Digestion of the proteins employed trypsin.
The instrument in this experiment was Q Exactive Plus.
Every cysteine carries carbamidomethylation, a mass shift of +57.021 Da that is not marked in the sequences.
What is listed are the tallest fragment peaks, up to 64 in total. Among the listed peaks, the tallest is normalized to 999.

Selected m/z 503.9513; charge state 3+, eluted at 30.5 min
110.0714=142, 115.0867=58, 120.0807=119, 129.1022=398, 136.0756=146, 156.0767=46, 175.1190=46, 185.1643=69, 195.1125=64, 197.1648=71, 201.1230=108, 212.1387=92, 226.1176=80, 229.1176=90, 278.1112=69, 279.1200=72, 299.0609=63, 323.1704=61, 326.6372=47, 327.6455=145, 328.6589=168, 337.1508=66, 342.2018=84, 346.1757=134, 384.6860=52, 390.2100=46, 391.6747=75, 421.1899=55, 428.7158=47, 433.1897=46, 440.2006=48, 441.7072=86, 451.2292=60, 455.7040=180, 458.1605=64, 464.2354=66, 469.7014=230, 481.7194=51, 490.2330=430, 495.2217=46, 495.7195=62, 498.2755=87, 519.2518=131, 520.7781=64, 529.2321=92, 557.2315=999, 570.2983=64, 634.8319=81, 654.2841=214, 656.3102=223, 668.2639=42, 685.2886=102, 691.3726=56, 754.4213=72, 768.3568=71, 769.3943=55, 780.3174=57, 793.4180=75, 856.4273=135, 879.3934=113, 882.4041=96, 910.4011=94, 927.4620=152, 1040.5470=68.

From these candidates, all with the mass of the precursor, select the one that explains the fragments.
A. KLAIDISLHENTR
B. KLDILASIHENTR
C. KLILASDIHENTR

Which one? B, KLDILASIHENTR. Totals of matched b and y ions: 10 for A, 14 for B and 8 for C.

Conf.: 99%
Explained peaks: 110.07 immonium H, 175.12 y1+, 328.66 y5++, 342.20 internal-LDI, 390.21 y3+, 428.72 y7++, 464.24 y8++, 498.28 precursor-NH3+++, 519.25 y4+, 520.78 y9++, 634.83 y11++, 656.31 y5+, 691.37 y12++, 769.39 y6+, 856.43 y7+, 927.46 y8+, 1040.55 y9+